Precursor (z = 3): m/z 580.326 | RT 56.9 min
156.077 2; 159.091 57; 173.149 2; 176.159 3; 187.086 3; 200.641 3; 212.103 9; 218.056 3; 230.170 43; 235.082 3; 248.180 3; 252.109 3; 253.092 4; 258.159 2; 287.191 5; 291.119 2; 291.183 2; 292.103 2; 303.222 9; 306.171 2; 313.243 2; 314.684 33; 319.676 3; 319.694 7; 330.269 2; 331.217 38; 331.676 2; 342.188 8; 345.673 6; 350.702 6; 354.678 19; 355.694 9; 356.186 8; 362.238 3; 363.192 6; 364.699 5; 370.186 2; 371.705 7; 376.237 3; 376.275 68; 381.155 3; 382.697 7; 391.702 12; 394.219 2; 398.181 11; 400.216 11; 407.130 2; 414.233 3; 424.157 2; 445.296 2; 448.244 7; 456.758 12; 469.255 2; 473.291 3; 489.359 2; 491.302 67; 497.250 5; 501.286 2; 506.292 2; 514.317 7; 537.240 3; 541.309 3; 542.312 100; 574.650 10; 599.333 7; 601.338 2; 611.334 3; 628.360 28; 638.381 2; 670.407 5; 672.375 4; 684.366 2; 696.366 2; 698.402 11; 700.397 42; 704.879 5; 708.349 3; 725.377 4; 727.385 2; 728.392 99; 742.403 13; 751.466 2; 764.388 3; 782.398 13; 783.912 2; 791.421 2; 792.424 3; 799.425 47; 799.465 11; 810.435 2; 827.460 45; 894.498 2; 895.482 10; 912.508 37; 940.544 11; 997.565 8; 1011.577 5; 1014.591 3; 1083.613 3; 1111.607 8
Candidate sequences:
  (tmt)-TPNWVLGNHDK(tmt) (confident, 99%)
PTMs: a TMT 6/10/11-plex tag on the N-terminus and a TMT 6/10/11-plex tag on K11
Monoisotopic mass: 1737.9568 Da
Cleavages seen: 9 of 10
Order not shown by the fragments: P2-N3
Annotation:
376.275  y1
491.302  y2
628.360  y3
314.684  y3++
742.403  y4
371.705  y4++
799.425  y5
400.216  y5++
912.508  y6
456.758  y6++
1011.577  y7
506.292  y7++
599.333  y8++
704.879  y10++
331.217  b1
542.312  b3
728.392  b4
827.460  b5
940.544  b6
997.565  b7
1111.607  b8
473.291  y2-H2O
611.334  y3-NH3
306.171  y3-NH3++
725.377  y4-NH3
363.192  y4-NH3++
782.398  y5-NH3
391.702  y5-NH3++
894.498  y6-H2O
895.482  y6-NH3
448.244  y6-NH3++
696.366  y10-NH3++
810.435  b5-NH3
303.222  a1
514.317  a3
700.397  a4
799.465  a5
1083.613  a8
574.650  prec-NH3+++
212.103  int. PN
252.109  int. NH
253.092  int. HD
398.181  int. PNW
424.157  int. GNHD
497.250  int. PNWV
159.091  immonium W
230.170  cleaved tag

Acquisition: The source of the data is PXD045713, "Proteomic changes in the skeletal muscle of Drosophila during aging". Sample species: Drosophila melanogaster. Sample details: run type: fraction series; strain: w1118; material: thorax (skeletal muscle), male; mixed conditions: age 1 week and 8 weeks; fraction: 2. Peptides were generated by digestion with trypsin. Mass spectrometer: Orbitrap Fusion. Fragmentation method: HCD.